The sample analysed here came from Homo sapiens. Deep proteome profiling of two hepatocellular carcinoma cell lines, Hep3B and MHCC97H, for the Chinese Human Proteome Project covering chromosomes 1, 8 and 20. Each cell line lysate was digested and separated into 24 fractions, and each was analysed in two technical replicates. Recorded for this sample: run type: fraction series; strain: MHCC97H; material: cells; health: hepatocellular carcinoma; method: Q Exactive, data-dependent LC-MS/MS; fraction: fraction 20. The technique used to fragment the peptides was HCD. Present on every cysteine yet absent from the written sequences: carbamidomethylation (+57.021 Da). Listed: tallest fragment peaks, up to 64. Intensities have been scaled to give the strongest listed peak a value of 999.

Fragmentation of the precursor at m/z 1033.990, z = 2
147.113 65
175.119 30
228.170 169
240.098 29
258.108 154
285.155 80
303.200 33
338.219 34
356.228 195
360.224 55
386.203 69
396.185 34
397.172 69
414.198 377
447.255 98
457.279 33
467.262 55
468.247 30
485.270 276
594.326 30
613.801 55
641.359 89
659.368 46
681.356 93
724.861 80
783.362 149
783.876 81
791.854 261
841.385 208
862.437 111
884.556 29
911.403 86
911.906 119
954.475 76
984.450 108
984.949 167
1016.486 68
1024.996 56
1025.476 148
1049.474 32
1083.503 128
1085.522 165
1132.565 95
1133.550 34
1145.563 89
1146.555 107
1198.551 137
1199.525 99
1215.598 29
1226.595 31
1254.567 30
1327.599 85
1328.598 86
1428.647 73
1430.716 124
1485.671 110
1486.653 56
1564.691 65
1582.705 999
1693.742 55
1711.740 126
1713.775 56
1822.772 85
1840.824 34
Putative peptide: VKQEPGTEDEICSFSGGVK 99%
Formula: C87H139N23O33S
Calculated monoisotopic mass: 2065.9626 Da
Cleavages seen: 17 of 18
Protein: E3 ubiquitin-protein ligase TRIM33 (TRIM33, Q9UPN9)
Position in protein: 775-793
Neutral mass: 2065.965 Da
Stretches of unproven order: V1-K2
Peak identities: y1 +K at 147.113 | y3 +GV at 303.200 | y4 +G at 360.224 | y5 +S at 447.255 | y6 +F at 594.326 | y7 +S at 681.356 | y8 +C at 841.385 | y9 +I at 954.475 | y10 +E at 1083.503 | y11 +D at 1198.551 | y12 +E at 1327.599 | y13 +T at 1428.647 | y14 +G at 1485.671 | y15 +P at 1582.705 | y15++ at 791.854 | y16 +E at 1711.740 | b2 +VK at 228.170 | b3 +Q at 356.228 | b4 +E at 485.270 | b9 at 984.450 | b11 +EI at 1226.595 | b11++ at 613.801 | b17++ at 911.403 | y15-H2O at 1564.691 | y16-H2O at 1693.742 | y17-NH3 at 1822.772 | y17-NH3++ at 911.906 | b3-H2O at 338.219 | b4-H2O at 467.262 | b4-NH3 at 468.247 | a4 at 457.279 | precursor-H2O++ at 1024.996 | precursor-NH3++ at 1025.476 | int. QE-H2O at 240.098 | int. QE at 258.108 | int. KQE at 386.203 | y12 M+1 at 1328.598